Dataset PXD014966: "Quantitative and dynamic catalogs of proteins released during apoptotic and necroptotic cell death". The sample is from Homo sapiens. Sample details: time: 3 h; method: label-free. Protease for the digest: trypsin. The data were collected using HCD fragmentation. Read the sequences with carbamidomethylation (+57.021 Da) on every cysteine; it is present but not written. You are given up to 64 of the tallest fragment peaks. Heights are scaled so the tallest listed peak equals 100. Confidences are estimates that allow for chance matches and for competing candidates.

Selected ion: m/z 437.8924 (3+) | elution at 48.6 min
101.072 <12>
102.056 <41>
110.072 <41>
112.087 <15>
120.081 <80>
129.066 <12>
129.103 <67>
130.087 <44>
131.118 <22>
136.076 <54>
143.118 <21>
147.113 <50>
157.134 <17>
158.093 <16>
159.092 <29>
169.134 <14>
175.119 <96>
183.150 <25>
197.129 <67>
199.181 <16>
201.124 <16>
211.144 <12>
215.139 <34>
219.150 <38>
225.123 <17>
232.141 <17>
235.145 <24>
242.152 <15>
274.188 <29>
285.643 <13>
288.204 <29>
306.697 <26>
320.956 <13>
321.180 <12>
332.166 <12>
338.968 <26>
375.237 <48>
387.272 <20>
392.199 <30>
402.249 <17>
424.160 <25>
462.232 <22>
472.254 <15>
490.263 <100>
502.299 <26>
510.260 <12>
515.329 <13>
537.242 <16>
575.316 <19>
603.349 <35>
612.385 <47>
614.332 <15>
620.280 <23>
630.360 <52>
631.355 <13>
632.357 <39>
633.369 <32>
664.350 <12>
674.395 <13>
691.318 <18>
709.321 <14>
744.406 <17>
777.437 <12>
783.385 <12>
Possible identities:
- DNHGLTALDTVR, probability 0.99
Monoisotopic mass: 1310.6579 Da | Precursor error: -1.9 ppm | Explained intensity: 27% | Backbone bonds with an ion: 7 of 11 | Protein: Ankyrin repeat and SAM domain-containing protein 1A (ANKS1A, Q92625) | Measured neutral mass: 1310.655 Da | Order not fixed by the main ion series: D1-G4, T6-A7
Interpreted peaks: imm H = 110.072, imm R-NH3 = 112.087, y1-NH3 = 158.093, y1 = 175.119, y2 = 274.188, y3 = 375.237, b4 = 424.160, y4-H2O = 472.254, y4 = 490.263, b5 = 537.242, y5 = 603.349, b6-H2O = 620.280, b7-H2O = 691.318, b7 = 709.321